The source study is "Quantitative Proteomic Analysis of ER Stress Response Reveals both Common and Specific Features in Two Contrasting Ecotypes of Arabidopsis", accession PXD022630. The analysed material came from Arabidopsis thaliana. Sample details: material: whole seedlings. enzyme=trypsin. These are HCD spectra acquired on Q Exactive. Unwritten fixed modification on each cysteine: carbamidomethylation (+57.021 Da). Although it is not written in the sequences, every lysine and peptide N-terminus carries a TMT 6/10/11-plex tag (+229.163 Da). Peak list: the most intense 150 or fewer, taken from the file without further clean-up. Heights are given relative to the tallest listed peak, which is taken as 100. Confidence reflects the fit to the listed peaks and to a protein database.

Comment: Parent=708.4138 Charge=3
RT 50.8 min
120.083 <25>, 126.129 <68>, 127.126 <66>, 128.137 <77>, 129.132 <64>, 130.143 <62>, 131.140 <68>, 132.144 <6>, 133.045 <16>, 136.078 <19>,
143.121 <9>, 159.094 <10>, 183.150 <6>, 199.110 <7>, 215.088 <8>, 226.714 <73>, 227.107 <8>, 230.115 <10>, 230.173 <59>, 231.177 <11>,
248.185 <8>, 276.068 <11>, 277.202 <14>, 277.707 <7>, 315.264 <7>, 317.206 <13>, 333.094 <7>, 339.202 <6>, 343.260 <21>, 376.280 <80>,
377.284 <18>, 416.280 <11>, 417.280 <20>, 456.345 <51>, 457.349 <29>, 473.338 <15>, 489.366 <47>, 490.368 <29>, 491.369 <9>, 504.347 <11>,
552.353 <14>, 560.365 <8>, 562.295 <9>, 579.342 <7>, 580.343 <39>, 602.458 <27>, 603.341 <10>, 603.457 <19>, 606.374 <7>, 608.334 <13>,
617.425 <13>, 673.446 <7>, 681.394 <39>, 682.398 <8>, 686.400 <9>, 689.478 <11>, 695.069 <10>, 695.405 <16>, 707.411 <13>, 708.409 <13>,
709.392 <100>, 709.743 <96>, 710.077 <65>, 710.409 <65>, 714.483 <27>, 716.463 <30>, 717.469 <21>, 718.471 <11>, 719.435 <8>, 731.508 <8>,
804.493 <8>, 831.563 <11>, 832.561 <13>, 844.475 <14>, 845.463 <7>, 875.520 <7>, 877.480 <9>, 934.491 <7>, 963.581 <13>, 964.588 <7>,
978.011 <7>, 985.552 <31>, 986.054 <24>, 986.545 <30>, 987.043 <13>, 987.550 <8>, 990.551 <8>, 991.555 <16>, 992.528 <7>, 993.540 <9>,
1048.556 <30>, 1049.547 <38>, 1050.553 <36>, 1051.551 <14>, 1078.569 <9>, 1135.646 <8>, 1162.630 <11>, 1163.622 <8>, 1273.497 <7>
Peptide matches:
1. ILPYCDGIMTQLLK - 99%
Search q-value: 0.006
Protein match: Importin subunit beta-1 (KPNB1, Q9FJD4)
Protein positions: 683-696
Order not fixed by the main ion series: P3-Y4, C5-G7, I8-M9, T10-Q11
Matched peaks: 126.129 -> reporter, 127.126 -> reporter, 128.137 -> reporter, 129.132 -> reporter, 130.143 -> reporter, 131.140 -> reporter, 132.144 -> reporter 13C, 133.045 -> imm(C(cam)), 136.078 -> imm(Y), 230.173 -> whole tag, 231.177 -> whole tag 13C, 315.264 -> a1, 333.094 -> int CDG, 343.260 -> b1, 376.280 -> y1, 377.284 -> y1 13C, 416.280 -> y5^2+, 456.345 -> b2, 457.349 -> b2 13C, 489.366 -> y2, 490.368 -> y2 13C, 491.369 -> y2 13C2, 602.458 -> y3, 603.457 -> y3 13C, 708.409 -> p^3+, 716.463 -> b4, 717.469 -> b4 13C, 718.471 -> b4 13C2, 831.563 -> y5, 1048.556 -> b7, 1049.547 -> b7 13C, 1050.553 -> b7 13C2, 1051.551 -> b7 13C3